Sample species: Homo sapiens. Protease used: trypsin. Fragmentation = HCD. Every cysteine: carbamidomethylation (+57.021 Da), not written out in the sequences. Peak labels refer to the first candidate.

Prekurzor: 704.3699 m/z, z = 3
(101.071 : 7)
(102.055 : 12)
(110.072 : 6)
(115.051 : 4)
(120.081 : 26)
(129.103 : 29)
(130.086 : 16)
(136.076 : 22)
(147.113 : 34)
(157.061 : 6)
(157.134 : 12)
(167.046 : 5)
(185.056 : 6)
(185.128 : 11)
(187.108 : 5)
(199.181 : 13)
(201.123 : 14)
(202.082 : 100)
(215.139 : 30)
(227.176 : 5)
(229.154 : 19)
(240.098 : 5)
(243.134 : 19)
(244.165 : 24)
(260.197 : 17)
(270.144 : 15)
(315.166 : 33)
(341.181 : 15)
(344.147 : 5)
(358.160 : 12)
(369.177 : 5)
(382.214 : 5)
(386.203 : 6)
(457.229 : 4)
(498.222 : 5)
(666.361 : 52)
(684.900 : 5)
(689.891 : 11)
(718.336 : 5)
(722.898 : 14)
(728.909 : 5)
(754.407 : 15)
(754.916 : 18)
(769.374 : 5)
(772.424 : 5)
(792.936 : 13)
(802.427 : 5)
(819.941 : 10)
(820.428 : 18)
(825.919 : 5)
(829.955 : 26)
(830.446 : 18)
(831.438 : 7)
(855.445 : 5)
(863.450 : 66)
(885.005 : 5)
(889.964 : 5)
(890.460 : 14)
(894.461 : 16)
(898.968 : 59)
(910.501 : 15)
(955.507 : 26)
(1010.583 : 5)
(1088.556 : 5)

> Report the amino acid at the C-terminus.
Lysine, i.e. K.

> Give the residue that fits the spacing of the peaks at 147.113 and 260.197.
For a gap of 113.084, the match is leucine or isoleucine (L/I), with residue mass 113.084.

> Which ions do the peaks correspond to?
101.071 immonium Q, 102.055 immonium E, 110.072 immonium H, 129.103 y1-18, 130.086 y1-17, 147.113 y1, 157.134 internal LA-28, 185.056 b2-17, 185.128 internal LA, 202.082 b2, 215.139 internal LE-28, 243.134 internal LE, 260.197 y2, 315.166 b3, 369.177 b4-17, 386.203 b4, 689.891 y11^2, 754.407 y12^2, 819.941 y13^2, 863.450 y14^2, 889.964 y15-18^2, 890.460 y15-17^2, 898.968 y15^2, 910.501 y7, 955.507 y16^2

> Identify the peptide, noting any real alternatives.
SNLASMEQQIVHLERDIK (confidence 0.99)

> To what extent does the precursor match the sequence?
theoretical_mz=704.3686; error=+1.8 ppm.

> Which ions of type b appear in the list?
b2, b3 and b4.

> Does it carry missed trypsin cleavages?
Number missed: 1, directly after R15.